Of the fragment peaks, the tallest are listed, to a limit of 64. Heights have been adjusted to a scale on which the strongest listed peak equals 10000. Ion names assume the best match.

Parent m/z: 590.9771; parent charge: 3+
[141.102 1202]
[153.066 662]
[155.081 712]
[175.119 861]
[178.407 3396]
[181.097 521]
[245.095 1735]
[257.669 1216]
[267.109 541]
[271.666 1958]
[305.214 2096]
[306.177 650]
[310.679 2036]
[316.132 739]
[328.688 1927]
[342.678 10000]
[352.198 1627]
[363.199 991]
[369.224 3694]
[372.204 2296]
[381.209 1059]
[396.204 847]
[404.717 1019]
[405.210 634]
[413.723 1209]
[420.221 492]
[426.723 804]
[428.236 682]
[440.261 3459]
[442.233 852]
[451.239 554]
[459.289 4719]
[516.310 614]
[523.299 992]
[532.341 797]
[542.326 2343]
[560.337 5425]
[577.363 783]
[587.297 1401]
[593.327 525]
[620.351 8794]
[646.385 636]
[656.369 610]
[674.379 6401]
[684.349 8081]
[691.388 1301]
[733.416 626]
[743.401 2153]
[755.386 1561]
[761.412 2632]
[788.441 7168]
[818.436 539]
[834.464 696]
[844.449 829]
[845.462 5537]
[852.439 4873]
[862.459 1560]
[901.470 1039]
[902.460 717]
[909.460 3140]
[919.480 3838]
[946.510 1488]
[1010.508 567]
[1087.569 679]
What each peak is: y1 +R 175.119, y3 +PP 369.224, y4 +A 440.261, y5 +M[Oxidation] 587.297, y6 +P 684.349, y6^2+ 342.678, y7 +A 755.386, y8 +P 852.439, y8^2+ 426.723, y9 +G 909.460, y10 +T 1010.508, b2 +[TMTpro]-PG 459.289, b3 +T 560.337, b4 +N 674.379, b5 +S 761.412, b6 +T 862.459, b7 +G 919.480, b9 +PA 1087.569, y3-NH3 352.198, y5-CH4SO 523.299, y6-CH4SO 620.351, y6-CH4SO^2+ 310.679, y7-CH4SO 691.388, y8-CH4SO 788.441, y9-CH4SO 845.462, y10-CH4SO 946.510, b3-H2O 542.326, b4-H2O 656.369, b5-H2O 743.401, b6-H2O 844.449, b7-H2O 901.470, b7-NH3 902.460, a3 532.341, a4 646.385, a5 733.416, a6 834.464, int GP 155.081, int PM[Oxidation] 245.095, int APM[Oxidation] 316.132, tag ion 305.214
Proposed peptide: [TMTpro]-PGTNSTGPAPM[Oxidation]APPR
Match confidence: very strong
Other candidates: none
Chemical formula: C69[13C]7H124N20[15N]2O24S; Mass error: +2.2 ppm; Explained intensity: 81%; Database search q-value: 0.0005; Residues whose order the peaks leave open: P1-G2

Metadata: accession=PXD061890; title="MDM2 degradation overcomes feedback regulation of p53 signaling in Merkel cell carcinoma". Organism of origin: Homo sapiens. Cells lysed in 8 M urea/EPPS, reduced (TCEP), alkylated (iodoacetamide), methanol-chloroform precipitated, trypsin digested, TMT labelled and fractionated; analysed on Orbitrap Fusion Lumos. Proteins were cut into peptides with trypsin. Fragmentation was carried out by HCD, with Orbitrap Fusion Lumos as the instrument.